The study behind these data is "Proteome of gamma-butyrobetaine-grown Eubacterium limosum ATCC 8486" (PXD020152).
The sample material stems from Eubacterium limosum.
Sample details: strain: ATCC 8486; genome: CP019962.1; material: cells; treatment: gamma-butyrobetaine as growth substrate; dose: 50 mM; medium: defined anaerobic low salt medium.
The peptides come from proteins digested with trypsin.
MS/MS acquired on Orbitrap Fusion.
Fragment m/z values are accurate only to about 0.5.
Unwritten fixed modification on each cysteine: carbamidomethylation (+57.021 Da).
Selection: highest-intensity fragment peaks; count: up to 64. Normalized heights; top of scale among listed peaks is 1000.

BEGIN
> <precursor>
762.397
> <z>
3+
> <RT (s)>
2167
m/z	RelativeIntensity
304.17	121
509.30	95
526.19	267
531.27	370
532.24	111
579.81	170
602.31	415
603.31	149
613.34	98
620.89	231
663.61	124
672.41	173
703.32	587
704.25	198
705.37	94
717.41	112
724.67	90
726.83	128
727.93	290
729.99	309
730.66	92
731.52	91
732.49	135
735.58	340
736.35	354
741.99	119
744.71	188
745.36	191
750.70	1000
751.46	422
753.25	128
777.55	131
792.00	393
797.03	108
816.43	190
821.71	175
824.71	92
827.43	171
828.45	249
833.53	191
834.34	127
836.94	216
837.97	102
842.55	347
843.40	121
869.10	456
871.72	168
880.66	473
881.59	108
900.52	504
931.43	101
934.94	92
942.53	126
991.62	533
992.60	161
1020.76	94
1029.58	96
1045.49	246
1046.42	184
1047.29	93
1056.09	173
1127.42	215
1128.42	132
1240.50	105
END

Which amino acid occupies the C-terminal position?
That is arginine (R).

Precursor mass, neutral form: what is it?
It comes to 2284.169 Da, via (m/z − 1.00728) × 3.

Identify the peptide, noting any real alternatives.
INGQISTLDGQINDLTANLER (prob. 0.99)

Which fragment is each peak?
- 304.17: y2
- 526.19: b5
- 531.27: y4
- 532.24: y4 isotope
- 579.81: y10²⁺
- 602.31: y5
- 603.31: y5 isotope
- 613.34: b6
- 620.89: b12²⁺
- 672.41: y12²⁺
- 703.32: y6
- 704.25: y6 isotope
- 729.99: y13²⁺
- 735.58: b14²⁺
- 777.55: y14-H2O²⁺
- 792.00: b15²⁺
- 816.43: y7
- 827.43: b8
- 833.53: b16-H2O²⁺
- 836.94: y15²⁺
- 842.55: b16²⁺
- 869.10: b17-H2O²⁺
- 880.66: y16²⁺
- 931.43: y8
- 934.94: b18²⁺
- 942.53: b9
- 991.62: b19²⁺
- 1029.58: y19²⁺
- 1045.49: y9
- 1046.42: y9 isotope
- 1056.09: b20²⁺

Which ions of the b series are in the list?
b5, b6, b8, b9, b12, b14, b15, b16, b18, b19 and b20.